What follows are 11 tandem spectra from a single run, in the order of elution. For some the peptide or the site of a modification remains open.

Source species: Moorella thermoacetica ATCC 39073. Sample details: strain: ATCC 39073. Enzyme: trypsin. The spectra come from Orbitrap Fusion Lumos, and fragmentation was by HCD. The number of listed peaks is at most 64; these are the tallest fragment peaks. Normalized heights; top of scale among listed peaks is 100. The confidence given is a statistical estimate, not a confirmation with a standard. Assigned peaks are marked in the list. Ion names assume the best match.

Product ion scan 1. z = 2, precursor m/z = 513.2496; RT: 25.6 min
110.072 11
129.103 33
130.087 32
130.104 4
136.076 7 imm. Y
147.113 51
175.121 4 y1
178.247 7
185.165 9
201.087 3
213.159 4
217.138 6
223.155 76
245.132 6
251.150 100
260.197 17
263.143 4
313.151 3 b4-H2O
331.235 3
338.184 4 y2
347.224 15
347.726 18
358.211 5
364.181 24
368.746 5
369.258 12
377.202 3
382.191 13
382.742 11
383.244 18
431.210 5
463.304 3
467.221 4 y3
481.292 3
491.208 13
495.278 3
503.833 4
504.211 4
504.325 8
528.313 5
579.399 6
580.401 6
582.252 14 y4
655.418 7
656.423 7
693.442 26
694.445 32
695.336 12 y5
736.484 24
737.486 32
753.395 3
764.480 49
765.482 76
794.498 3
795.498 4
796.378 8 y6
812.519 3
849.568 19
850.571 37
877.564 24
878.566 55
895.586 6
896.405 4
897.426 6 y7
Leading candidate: GATTIDEYR
Confidence in the match: good, 90%
Theoretical neutral mass: 1024.4825 Da

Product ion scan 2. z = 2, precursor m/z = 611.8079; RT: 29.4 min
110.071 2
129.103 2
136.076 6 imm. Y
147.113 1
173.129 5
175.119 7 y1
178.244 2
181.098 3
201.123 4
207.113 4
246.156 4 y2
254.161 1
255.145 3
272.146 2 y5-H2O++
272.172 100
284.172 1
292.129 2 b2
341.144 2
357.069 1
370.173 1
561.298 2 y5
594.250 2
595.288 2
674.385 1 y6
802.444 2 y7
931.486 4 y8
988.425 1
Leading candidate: YQEQIVTN[Deamidated]AR
Confidence in the match: good, 95%
Theoretical neutral mass: 1221.5990 Da

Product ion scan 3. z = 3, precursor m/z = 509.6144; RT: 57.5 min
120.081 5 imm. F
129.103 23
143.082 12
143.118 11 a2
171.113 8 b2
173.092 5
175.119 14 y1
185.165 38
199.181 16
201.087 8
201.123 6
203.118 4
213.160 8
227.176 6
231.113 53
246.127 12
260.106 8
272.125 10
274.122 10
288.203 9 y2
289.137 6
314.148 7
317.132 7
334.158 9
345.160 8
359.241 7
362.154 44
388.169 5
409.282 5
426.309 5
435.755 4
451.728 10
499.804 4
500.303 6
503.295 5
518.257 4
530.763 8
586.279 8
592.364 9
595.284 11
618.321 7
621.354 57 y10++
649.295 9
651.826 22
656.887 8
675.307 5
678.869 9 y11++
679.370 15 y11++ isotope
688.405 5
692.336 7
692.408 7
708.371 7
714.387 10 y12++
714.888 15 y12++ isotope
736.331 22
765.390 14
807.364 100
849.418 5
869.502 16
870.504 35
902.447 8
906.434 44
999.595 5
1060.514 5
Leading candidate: VADPEEVRPVFLR
Confidence in the match: fair, 70%

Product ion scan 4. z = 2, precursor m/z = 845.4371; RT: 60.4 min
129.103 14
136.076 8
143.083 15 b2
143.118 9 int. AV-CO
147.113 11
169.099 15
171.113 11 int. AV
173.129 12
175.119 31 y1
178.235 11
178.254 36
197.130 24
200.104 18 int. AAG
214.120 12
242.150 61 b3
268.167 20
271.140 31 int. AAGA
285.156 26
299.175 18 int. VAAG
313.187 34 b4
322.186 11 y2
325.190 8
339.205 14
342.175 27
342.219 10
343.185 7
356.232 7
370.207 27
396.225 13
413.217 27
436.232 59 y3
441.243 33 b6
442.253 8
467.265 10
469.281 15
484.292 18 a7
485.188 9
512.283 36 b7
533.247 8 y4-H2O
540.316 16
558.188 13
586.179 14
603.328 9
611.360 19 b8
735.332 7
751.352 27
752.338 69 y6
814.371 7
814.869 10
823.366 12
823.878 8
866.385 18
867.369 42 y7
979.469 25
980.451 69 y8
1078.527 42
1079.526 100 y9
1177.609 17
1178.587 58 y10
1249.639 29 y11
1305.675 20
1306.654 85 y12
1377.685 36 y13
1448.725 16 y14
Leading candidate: AAVAAGAVVIDNSN[Deamidated]NFR
Confidence in the match: fair, 80%
Other possibilities: AAVAAGAVVIDN[Deamidated]SNNFR (speculative, 15%)

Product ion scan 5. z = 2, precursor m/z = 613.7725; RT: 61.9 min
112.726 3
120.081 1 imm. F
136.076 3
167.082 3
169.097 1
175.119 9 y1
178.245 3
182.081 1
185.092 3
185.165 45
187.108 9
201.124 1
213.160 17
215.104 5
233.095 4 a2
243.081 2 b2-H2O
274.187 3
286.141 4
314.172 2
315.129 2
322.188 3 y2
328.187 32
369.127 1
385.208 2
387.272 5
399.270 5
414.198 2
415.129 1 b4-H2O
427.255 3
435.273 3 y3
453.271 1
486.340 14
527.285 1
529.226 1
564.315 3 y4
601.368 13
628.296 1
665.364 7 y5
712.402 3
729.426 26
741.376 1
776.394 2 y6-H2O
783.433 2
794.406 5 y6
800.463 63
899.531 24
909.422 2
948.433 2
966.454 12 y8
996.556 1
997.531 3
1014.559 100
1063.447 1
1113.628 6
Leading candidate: EMGDETELFR
Confidence in the match: good, 90%
Theoretical neutral mass: 1225.5285 Da

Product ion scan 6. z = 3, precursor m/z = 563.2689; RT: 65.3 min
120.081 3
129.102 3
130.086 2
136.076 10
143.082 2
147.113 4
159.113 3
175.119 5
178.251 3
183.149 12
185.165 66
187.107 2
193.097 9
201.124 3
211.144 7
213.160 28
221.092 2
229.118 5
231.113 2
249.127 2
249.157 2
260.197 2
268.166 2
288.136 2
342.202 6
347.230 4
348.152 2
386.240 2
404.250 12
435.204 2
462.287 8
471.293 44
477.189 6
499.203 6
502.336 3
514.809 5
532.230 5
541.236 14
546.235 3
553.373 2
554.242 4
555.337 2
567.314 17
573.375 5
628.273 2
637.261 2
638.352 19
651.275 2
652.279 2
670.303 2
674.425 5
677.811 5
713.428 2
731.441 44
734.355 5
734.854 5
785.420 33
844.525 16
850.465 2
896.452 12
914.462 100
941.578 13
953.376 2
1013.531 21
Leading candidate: no confident match

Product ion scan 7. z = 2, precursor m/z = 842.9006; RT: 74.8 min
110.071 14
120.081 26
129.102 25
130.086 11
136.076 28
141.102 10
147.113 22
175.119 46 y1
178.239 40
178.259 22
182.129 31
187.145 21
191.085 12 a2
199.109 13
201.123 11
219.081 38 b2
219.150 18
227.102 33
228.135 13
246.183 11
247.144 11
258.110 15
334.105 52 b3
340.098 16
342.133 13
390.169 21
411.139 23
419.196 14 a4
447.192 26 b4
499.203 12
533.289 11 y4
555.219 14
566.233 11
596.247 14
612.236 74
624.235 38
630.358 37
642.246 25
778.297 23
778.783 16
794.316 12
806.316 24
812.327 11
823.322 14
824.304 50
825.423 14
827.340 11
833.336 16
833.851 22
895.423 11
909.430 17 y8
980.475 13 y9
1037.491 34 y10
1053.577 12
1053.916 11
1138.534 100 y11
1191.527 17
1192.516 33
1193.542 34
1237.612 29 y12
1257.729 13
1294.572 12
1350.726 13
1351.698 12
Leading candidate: M[Oxidation]ADLVTGASSMAWTAR at M+1
Confidence in the match: firm, 99%
Theoretical neutral mass: 1682.7756 Da

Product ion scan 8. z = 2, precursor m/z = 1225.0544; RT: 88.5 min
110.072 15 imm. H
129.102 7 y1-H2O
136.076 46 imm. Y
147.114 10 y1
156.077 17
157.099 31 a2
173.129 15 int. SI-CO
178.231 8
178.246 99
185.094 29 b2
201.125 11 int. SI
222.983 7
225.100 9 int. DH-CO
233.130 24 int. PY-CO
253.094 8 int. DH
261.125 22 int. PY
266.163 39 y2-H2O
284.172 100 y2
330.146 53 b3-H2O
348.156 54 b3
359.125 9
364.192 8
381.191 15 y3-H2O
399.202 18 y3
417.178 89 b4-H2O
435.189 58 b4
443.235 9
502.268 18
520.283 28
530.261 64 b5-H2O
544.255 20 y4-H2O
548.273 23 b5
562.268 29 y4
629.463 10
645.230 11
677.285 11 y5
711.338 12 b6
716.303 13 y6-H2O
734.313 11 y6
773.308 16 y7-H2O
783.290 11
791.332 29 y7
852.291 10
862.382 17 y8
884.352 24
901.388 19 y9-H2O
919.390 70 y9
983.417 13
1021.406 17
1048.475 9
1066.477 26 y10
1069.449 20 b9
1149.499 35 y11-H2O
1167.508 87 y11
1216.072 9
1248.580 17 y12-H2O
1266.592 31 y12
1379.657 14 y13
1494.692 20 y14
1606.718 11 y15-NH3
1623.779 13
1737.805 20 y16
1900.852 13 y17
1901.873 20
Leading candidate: SPYSIYNEDLVTFGAGGDYDHK at M+1
Confidence in the match: firm, 99%
Theoretical neutral mass: 2447.0917 Da

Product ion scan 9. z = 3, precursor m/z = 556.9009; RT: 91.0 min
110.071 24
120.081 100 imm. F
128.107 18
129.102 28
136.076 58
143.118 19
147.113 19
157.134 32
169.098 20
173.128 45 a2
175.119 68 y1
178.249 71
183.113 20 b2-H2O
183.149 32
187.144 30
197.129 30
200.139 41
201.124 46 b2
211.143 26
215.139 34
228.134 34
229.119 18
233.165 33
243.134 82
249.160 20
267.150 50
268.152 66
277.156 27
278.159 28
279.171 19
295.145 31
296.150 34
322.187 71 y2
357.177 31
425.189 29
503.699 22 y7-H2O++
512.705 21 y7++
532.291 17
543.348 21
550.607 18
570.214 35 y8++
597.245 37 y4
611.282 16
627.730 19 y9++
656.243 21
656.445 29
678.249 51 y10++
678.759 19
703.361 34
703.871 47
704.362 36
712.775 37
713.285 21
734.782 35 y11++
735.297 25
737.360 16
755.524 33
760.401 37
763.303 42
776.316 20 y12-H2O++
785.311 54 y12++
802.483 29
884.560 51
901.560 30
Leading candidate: VTITDDEFIC[Carbamidomethyl]DFR, carrying a calcium ion in place of two protons (+37.947 Da) at an undetermined site
Confidence in the match: good, 90%

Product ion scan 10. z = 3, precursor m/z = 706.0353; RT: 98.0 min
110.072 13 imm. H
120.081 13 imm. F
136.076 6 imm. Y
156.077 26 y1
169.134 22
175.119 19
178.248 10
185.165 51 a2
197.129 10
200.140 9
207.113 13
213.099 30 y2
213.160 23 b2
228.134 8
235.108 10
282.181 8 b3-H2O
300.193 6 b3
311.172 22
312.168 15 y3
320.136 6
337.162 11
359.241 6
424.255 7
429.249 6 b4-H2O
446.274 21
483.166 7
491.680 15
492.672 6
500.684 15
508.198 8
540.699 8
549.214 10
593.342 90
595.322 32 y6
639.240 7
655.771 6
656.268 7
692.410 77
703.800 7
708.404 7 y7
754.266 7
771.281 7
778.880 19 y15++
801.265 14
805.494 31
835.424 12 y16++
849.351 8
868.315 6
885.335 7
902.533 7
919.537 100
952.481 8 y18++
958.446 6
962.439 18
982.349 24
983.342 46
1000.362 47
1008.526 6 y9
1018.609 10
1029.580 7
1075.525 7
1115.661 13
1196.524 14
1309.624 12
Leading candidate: LVSFLGAGAYEHYIPSVVGH
Confidence in the match: firm, 99%
Theoretical neutral mass: 2115.0789 Da | Species: Moorella thermoacetica

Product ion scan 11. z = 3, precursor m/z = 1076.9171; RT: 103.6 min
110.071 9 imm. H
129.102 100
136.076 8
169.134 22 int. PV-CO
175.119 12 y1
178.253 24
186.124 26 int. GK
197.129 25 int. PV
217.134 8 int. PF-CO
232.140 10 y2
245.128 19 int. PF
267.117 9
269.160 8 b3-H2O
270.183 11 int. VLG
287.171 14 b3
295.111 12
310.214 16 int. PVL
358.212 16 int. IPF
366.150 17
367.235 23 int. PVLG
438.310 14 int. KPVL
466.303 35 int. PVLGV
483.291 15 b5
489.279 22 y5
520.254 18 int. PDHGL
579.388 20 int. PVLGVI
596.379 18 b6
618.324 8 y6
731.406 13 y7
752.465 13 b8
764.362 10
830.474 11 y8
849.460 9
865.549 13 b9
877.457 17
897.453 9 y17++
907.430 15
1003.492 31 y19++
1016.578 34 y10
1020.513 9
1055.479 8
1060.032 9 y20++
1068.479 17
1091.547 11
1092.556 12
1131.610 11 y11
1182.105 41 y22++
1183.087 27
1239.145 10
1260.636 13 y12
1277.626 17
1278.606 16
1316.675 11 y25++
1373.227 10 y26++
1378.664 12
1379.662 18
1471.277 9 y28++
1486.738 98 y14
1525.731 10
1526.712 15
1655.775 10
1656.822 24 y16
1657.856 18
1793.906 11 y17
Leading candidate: TGKPVLGVIPFLPDHGLPEEDSVVLEGVTGR at M+1
Confidence in the match: firm, 99%
Theoretical neutral mass: 3226.7238 Da